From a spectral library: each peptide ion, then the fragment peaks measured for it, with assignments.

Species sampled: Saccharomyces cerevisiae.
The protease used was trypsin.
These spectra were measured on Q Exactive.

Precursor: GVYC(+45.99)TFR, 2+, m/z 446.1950
66.54 17
70.07 186
72.08 471 V immonium
73.05 53
74.06 39 T immonium
84.04 25
84.08 152
86.10 576
88.04 46
91.06 148
97.49 17
99.06 16
102.06 43
104.05 45
110.07 86
120.08 364 F immonium
129.07 16
129.10 999 a2
130.09 71
131.03 16
136.06 24
136.08 763 Y immonium
143.12 25
147.11 87
149.04 19
157.10 128 b2
157.13 18
159.09 22
167.05 112
168.05 22
171.15 20
173.13 25
175.09 17
175.12 148 y1
179.03 18
191.12 16
201.12 73
216.13 38
221.13 22 internal-TF-CO
228.15 39
229.12 23
233.16 17
237.07 21
249.12 16 internal-TF
285.07 59
305.16 21 y2-NH3
342.02 19
344.00 17
359.03 182
360.03 438
361.02 159
362.24 44
423.23 177 y3
430.09 19
472.27 19
473.27 44
491.28 21
572.23 311 y4
587.29 125
630.37 18
638.34 42
644.39 18
655.32 17
735.29 361 y5
Assignment confidence: fairly confident, 90%

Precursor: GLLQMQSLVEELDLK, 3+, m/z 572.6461
120.08 293
129.10 372 y1-H2O
130.09 73 y1-NH3
136.08 109
143.12 616 a2
147.11 379 y1
159.09 65
171.11 384 b2
173.13 95 internal-SL-CO
175.12 76
183.11 61 internal-SL-H2O
185.16 99
187.14 118
197.24 61
201.12 385 internal-SL
209.08 60
211.11 55 internal-VE-H2O
215.14 81
225.12 59
229.12 274 internal-VE
239.17 55
242.15 430 internal-LQ
243.08 65
259.09 220 internal-EE
260.10 75 internal-QM
260.20 620 y2
280.17 57
284.20 113 b3
301.22 61
344.18 90
347.14 84 internal-MQS
353.21 62
354.17 87
358.16 255 internal-VEE
371.14 79
375.22 386 y3
388.16 77 internal-QMQ
412.25 107 b4
469.19 98
487.20 101 internal-EELD
488.30 306 y4
543.29 220 b5
586.27 63
617.35 346 y5
728.38 90 y6-H2O
746.39 999 y6
758.38 93 b7
845.46 635 y7
1045.56 95 y9
Assignment confidence: confident, 99%